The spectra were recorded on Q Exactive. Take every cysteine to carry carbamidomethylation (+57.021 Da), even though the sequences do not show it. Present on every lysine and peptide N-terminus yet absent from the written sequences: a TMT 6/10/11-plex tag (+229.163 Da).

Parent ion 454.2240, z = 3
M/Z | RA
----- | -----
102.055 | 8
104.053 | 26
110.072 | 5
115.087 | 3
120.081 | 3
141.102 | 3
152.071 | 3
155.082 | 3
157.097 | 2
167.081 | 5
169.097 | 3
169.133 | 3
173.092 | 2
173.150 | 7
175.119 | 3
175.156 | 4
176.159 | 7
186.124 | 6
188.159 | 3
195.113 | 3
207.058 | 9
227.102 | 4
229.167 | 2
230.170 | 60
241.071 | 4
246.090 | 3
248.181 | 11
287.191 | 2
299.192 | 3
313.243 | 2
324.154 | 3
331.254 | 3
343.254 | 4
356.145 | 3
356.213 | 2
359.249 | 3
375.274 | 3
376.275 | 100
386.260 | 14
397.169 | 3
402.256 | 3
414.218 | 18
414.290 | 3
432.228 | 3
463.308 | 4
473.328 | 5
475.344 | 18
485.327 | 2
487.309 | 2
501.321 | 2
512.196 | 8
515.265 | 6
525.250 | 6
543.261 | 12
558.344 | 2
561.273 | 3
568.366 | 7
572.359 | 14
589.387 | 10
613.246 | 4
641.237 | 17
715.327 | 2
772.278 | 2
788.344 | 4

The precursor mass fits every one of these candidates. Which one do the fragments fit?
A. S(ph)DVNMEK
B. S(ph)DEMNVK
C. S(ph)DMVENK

S(ph)DEMNVK (B). Matches among the b and y ions: 3 for A, 7 for B and 3 for C.

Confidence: confident, 99%
Peak annotations:
376.275	y1
230.170	cleaved tag
104.053	imm M
475.344	y2
414.218	b2-H3PO4
641.237	b3
572.359	y3-NH3
543.261	b3-H3PO4
589.387	y3
102.055	imm E
512.196	b2
788.344	b5-H3PO4
613.246	a3
397.169	b1
246.090	int. MN
359.249	y1-NH3
772.278	b4